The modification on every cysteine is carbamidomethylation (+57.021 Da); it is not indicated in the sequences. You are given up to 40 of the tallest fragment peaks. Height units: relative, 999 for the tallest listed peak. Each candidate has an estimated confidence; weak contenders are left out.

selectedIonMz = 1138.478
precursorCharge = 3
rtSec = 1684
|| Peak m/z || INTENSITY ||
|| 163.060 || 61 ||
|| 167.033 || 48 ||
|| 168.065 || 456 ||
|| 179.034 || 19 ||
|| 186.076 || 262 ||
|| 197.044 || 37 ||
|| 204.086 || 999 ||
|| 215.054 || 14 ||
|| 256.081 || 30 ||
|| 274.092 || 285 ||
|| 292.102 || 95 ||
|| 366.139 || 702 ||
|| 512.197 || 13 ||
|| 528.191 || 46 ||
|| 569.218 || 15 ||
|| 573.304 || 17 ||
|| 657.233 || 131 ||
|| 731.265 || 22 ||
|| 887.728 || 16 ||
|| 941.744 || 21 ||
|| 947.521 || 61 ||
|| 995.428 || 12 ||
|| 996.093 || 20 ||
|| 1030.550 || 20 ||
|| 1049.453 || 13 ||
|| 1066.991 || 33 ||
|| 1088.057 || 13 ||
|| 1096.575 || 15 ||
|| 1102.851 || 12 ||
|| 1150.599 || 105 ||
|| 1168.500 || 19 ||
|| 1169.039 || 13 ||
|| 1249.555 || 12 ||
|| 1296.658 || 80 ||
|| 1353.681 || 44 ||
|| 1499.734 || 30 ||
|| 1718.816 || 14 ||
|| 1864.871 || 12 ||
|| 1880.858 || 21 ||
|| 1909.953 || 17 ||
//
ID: not identified
Measured neutral mass: 3412.412 Da

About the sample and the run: Digestion: trypsin. These are HCD spectra.